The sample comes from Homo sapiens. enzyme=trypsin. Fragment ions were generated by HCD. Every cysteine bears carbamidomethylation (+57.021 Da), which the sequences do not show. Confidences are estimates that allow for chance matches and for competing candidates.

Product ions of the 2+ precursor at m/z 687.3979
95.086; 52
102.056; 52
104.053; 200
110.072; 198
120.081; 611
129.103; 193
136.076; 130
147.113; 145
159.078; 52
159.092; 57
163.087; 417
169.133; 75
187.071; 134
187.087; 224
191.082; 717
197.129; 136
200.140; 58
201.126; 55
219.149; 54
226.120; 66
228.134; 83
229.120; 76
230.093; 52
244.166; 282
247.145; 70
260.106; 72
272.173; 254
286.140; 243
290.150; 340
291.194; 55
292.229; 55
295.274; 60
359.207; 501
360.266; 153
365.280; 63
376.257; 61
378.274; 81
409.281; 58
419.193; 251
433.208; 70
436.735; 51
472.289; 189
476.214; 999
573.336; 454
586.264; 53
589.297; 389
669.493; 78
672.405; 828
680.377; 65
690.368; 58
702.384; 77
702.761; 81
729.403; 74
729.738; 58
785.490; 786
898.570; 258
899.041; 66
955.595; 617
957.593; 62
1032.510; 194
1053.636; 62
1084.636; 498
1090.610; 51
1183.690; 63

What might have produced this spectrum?
[Carbamyl]-FVEGLIVTLSPR - 0.90

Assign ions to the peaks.
imm E 102.056, imm F 120.081, EG-28 internal 159.078, a1 163.087, EG internal 187.071, b1 191.082, VT internal 201.126, VE internal 229.120, y2 272.173, VEG internal 286.140, b2 290.150, y3 359.207, b3 419.193, y4 472.289, b4 476.214, y5 573.336, b5 589.297, y6 672.405, b6 702.384, y7 785.490, y8 898.570, y9 955.595, y10 1084.636

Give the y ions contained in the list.
y2, y3, y4, y5, y6, y7, y8, y9 and y10.

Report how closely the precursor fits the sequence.
Theoretical m/z = 687.3930, thus error = +7.1 ppm.

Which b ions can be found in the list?
b1, b2, b3, b4, b5 and b6.

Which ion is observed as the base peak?
The annotation at m/z 476.214 is b4, which stands for the first 4 residues (FVEG), charge 1+.